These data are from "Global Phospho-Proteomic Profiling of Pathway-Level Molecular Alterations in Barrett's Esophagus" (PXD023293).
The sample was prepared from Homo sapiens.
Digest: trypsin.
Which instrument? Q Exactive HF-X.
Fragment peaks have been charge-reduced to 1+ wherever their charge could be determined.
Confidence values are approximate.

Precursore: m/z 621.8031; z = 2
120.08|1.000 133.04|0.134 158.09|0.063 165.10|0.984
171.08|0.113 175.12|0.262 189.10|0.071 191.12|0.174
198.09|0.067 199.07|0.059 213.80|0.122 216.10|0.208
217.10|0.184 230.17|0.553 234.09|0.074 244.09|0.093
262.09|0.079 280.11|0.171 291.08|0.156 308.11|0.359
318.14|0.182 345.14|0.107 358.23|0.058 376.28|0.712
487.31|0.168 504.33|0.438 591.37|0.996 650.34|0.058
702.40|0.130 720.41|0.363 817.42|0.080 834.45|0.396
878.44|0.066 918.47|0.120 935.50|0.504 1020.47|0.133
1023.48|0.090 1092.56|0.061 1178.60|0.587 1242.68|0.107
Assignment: FC(cam)TNESQK(tmt) (prob. 0.99)
Explained intensity: 66% | From protein: Phospholysine phosphohistidine inorganic pyrophosphate phosphatase (LHPP, Q9H008) | Protein positions: 52-59 | Precursor neutral mass: 1241.592 Da
Matched peaks: immonium F = 120.08, y3 = 591.37, y1 = 376.28, tag ion = 230.17, y6 = 935.50, y2 = 504.33, y5 = 834.45, y4 = 720.41, b2 = 308.11, TN internal = 216.10, a2 = 280.11, y2-NH3 = 487.31, immonium C(cam) = 133.04, y4-H2O = 702.40, y6-NH3 = 918.47, TNE internal = 345.14, NE internal = 244.09, y5-NH3 = 817.42, C(cam)T internal = 262.09, C(cam)T-CO internal = 234.09, TN-H2O internal = 198.09